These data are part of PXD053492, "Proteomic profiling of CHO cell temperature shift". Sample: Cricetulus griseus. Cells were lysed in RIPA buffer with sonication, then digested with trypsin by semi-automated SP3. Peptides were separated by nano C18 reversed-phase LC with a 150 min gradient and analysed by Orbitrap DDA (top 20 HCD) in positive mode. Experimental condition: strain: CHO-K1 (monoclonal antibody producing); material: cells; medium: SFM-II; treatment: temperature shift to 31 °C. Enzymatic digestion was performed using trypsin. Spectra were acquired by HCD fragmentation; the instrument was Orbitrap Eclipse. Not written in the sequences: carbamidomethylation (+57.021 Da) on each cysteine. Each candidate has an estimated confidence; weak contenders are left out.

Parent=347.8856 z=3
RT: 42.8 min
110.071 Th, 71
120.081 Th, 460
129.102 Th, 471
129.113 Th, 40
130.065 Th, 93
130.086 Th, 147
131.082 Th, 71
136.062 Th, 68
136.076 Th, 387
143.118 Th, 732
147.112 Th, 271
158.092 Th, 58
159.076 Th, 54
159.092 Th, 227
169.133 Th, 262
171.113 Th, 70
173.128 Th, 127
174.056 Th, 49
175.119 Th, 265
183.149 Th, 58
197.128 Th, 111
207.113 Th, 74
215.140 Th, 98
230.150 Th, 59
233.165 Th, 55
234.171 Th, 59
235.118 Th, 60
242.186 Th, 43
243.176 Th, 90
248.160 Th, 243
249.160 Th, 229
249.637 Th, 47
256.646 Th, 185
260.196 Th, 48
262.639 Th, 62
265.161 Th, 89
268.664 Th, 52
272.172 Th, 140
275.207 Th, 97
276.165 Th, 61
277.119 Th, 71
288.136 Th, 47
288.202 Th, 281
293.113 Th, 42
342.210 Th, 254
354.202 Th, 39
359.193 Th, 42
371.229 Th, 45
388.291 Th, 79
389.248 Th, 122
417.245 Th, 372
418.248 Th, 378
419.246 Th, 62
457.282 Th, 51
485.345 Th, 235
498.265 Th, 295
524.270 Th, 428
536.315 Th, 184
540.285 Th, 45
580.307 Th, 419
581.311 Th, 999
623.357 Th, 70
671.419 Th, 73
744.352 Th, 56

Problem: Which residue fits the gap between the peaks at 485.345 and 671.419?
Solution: A difference of 186.074 is observed; it matches tryptophan (W), residue mass 186.079.

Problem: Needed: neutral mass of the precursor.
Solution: With 1.00728 as the proton mass, (m/z − 1.00728) × 3 = 1040.635 Da.

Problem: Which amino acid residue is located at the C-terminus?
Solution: That is lysine (K).

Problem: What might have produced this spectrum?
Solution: KLEWPLKK (high)

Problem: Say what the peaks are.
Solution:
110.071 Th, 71 [none]
120.081 Th, 460 [none]
129.102 Th, 471 [y1-H2O]
129.113 Th, 40 [none]
130.065 Th, 93 [none]
130.086 Th, 147 [y1-NH3]
131.082 Th, 71 [none]
136.062 Th, 68 [none]
136.076 Th, 387 [none]
143.118 Th, 732 [none]
147.112 Th, 271 [y1]
158.092 Th, 58 [none]
159.076 Th, 54 [none]
159.092 Th, 227 [imm(W)]
169.133 Th, 262 [none]
171.113 Th, 70 [none]
173.128 Th, 127 [none]
174.056 Th, 49 [none]
175.119 Th, 265 [none]
183.149 Th, 58 [none]
197.128 Th, 111 [none]
207.113 Th, 74 [none]
215.140 Th, 98 [none]
230.150 Th, 59 [none]
233.165 Th, 55 [none]
234.171 Th, 59 [none]
235.118 Th, 60 [none]
242.186 Th, 43 [b2]
243.176 Th, 90 [y4(2+)]
248.160 Th, 243 [none]
249.160 Th, 229 [none]
249.637 Th, 47 [none]
256.646 Th, 185 [none]
260.196 Th, 48 [none]
262.639 Th, 62 [none]
265.161 Th, 89 [none]
268.664 Th, 52 [none]
272.172 Th, 140 [none]
275.207 Th, 97 [y2]
276.165 Th, 61 [none]
277.119 Th, 71 [none]
288.136 Th, 47 [none]
288.202 Th, 281 [none]
293.113 Th, 42 [none]
342.210 Th, 254 [parent-NH3(3+)]
354.202 Th, 39 [b3-NH3]
359.193 Th, 42 [none]
371.229 Th, 45 [b3]
388.291 Th, 79 [y3]
389.248 Th, 122 [none]
417.245 Th, 372 [none]
418.248 Th, 378 [none]
419.246 Th, 62 [none]
457.282 Th, 51 [y7(2+)]
485.345 Th, 235 [y4]
498.265 Th, 295 [none]
524.270 Th, 428 [none]
536.315 Th, 184 [none]
540.285 Th, 45 [b4-NH3]
580.307 Th, 419 [none]
581.311 Th, 999 [none]
623.357 Th, 70 [none]
671.419 Th, 73 [y5]
744.352 Th, 56 [none]

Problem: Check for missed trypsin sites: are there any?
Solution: Yes, 2: after K1 and K7.

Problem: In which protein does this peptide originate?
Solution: Glyoxalase domain-containing protein 4 (Glod4, G3HTG9), residues 102 to 109.